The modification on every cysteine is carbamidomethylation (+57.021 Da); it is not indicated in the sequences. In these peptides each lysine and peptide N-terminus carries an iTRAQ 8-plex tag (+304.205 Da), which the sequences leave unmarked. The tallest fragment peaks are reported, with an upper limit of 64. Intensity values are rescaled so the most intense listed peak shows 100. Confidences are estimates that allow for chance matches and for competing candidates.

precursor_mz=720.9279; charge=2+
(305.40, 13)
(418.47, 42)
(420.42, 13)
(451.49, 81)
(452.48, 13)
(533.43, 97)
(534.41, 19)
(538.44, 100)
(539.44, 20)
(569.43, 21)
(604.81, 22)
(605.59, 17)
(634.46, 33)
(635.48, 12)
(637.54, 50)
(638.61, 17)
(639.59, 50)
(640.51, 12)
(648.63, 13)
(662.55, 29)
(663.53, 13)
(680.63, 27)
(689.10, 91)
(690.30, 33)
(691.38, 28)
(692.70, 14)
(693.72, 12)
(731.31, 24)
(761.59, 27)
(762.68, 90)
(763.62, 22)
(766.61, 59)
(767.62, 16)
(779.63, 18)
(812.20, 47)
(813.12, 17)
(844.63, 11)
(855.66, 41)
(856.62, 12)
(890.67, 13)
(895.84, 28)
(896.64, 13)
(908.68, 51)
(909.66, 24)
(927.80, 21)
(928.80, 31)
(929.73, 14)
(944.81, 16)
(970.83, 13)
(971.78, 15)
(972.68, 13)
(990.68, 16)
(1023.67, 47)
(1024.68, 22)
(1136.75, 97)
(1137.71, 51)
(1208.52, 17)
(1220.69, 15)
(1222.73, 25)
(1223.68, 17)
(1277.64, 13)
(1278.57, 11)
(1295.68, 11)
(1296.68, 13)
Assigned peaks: 451.49 y1 +K, 680.63 y3 +TQ, 779.63 y4 +V, 908.68 y5 +E, 1023.67 y6 +D, 418.47 b1 +I, 533.43 b2 +D, 662.55 b3 +E, 761.59 b4 +V, 990.68 b6 +TQ, 890.67 y5-H2O, 844.63 b5-H2O, 634.46 a3, 452.48 y1 13C, 534.41 b2 13C, 909.66 y5 13C, 1024.68 y6 13C
Best hit: IDEVTQK 90%
Chemical formula: C49[13C]14H109N15[15N]2O20
Calculated mass: 1439.8445 Da
Backbone bonds with an ion: 5 of 6
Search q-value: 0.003
Order taken from the database: T5-Q6

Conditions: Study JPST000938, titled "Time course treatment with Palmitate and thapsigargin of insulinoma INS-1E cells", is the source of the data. Species of origin: Rattus rattus. Conditions of this sample: material: INS-1E insulinoma cells; strain: INS-1E. The proteins underwent trypsin digestion. For these measurements the instrument was LTQ Orbitrap Velos and fragmentation was done by CID. Fragments were measured at unit resolution, so match them within 0.5 m/z.